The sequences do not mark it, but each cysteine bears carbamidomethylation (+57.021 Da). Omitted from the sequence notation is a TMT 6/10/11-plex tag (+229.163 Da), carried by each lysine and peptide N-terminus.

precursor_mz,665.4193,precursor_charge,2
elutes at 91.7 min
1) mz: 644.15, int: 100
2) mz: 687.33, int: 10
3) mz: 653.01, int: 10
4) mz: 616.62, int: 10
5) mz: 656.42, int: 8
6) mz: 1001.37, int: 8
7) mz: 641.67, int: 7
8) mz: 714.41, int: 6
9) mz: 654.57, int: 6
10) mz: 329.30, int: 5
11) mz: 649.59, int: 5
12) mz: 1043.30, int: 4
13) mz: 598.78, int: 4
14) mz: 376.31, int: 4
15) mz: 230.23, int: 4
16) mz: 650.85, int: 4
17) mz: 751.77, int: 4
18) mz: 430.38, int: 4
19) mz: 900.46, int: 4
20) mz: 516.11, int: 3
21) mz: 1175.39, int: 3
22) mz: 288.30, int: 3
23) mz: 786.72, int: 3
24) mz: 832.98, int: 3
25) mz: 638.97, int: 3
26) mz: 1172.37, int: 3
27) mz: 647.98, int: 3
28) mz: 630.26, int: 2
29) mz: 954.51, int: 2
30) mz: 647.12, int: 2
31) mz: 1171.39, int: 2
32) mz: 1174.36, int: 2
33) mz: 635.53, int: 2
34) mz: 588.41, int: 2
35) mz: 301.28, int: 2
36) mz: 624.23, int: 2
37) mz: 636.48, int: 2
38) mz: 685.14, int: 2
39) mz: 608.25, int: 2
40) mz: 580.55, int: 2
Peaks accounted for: 376.31 is y1; 714.41 is y5; 900.46 is y6; 329.30 is b1; 430.38 is b2; 616.62 is b3; 687.33 is b4; 954.51 is b7; 301.28 is a1; 588.41 is a3; 656.42 is parent-H2O++
Best match: VTWAPGLK - almost certain
Mods: only the fixed ones; Chemical formula: C58[13C]8H106N12[15N]2O14; Calculated mass: 1328.8222 Da; Cleavages seen: 5 of 7; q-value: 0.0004; Measured neutral mass: 1328.824 Da

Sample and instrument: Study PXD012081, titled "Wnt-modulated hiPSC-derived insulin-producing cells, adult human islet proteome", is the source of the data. In terms of species, the sample is from Homo sapiens. For digestion, trypsin was used. The instrument in this experiment was Orbitrap Fusion; ions were fragmented by CID. Low-resolution MS/MS; allow 0.5 m/z on fragment masses.